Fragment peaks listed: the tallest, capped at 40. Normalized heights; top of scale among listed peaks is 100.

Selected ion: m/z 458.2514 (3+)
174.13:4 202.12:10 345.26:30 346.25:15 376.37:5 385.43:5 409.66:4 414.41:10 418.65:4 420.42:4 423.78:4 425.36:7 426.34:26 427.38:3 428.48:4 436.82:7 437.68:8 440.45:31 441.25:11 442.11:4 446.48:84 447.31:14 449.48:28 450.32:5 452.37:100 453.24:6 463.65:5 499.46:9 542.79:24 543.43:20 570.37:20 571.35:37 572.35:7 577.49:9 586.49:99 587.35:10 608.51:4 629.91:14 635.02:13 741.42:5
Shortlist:
#1 NSSSAVHLNSK[TMT6plex]: 99%
Formula: C54[13C]4H98N17[15N]O20; Monoisotopic mass: 1371.7309 Da; Error: +1.0 ppm; Explained intensity: 39%; Bonds covered: 5 of 10; Source protein: Opioid growth factor receptor-like protein 1 (OGFRL1, Q5TC84); Position in protein: 351-361; Protein's organism: Homo sapiens; Observed mass: 1371.732 Da
Labelled peaks:
577.49 → y3
414.41 → y5++
542.79 → y8++
586.49 → y9++
629.91 → y10++
202.12 → b2
174.13 → a2
499.46 → b10++ or y7++
452.37 → prec-H2O+++

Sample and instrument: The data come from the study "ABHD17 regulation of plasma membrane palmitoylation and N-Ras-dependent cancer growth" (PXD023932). In terms of species, the sample is from Homo sapiens. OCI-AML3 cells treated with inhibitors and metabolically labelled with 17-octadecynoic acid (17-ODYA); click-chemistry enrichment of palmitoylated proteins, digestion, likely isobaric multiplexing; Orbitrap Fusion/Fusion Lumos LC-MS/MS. The sample: strain: OCI-AML3; material: cells. The sample was digested using trypsin. Note that fragmentation was by CID. MS2 resolution: low (0.5 m/z tolerance).